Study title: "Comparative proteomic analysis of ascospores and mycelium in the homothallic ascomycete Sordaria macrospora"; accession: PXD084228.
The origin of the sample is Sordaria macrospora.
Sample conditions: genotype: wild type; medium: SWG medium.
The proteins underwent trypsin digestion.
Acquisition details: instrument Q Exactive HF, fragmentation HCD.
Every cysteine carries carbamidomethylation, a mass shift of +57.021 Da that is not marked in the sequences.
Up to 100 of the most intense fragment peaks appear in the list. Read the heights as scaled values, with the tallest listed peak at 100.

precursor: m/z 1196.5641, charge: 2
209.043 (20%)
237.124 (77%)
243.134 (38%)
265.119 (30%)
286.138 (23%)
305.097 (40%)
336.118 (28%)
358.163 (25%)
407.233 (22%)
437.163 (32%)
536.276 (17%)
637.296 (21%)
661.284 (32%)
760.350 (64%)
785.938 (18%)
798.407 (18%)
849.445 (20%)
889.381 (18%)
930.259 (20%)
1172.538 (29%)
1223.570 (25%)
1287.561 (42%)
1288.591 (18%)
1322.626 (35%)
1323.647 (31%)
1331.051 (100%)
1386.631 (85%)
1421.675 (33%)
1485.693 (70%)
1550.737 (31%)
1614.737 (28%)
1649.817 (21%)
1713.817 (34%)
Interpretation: TYGDLEVEVVDSTADYVEM(ox)LK 99%
PTMs: oxidation on M19
Molecular formula: C104H162N22O40S
Calculated monoisotopic mass: 2391.1039 Da
Mass error: +4.1 ppm
Backbone bonds with an ion: 11 of 20
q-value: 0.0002
Protein match: Phosphoglucomutase (SMACR_04221, A0A8S8ZTC5)
Protein positions: 171-191
Neutral mass: 2391.114 Da
Order not shown by the fragments: T1-Y2, G3-D4, L5-E6, S12-D15, Y16-V17, M19-K21
Peaks accounted for:
- 407.233: y3
- 536.276: y4
- 798.407: y6
- 1172.538: y10
- 1287.561: y11
- 1386.631: y12
- 1485.693: y13
- 1614.737: y14
- 1713.817: y15
- 265.119: b2
- 437.163: b4
- 1223.570: y11-CH4SO
- 1550.737: y14-CH4SO
- 1649.817: y15-CH4SO
- 661.284: b6-H2O
- 760.350: b7-H2O
- 889.381: b8-H2O
- 237.124: a2
- 243.134: int(LE)
- 286.138: int(GDL)
- 336.118: int(YGD)